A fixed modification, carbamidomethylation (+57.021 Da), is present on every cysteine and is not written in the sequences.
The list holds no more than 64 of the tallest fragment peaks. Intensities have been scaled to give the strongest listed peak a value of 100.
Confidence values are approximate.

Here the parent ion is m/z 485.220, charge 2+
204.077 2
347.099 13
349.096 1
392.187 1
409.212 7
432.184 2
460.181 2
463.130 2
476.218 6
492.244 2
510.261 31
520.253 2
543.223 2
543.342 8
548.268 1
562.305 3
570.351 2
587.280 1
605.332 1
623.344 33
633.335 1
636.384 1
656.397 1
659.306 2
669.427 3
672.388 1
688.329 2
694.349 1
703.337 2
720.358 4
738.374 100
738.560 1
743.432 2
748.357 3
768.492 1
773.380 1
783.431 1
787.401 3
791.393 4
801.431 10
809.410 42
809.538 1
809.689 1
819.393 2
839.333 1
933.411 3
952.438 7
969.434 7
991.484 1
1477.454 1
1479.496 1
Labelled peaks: 409.212 y3, 510.261 y4, 623.344 y5, 738.374 y6, 809.410 y7, 347.099 b3, 460.181 b4, 392.187 y3-NH3, 492.244 y4-H2O, 605.332 y5-H2O, 720.358 y6-H2O, 791.393 y7-H2O, 543.223 b5-H2O, 204.077 a2, 432.184 a4, 476.218 precursor-H2O++, 969.434 precursor
Best hit: CADLTFSR
Confidence: 99%
PTMs: only the fixed ones; Calculated monoisotopic mass: 968.4386 Da; Observed mass: 968.425 Da; Residues whose order the peaks leave open: F6-R8

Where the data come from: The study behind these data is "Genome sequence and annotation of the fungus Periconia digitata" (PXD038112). Taxonomy: Periconia digitata. The peptides come from proteins digested with trypsin. Run on timsTOF Pro.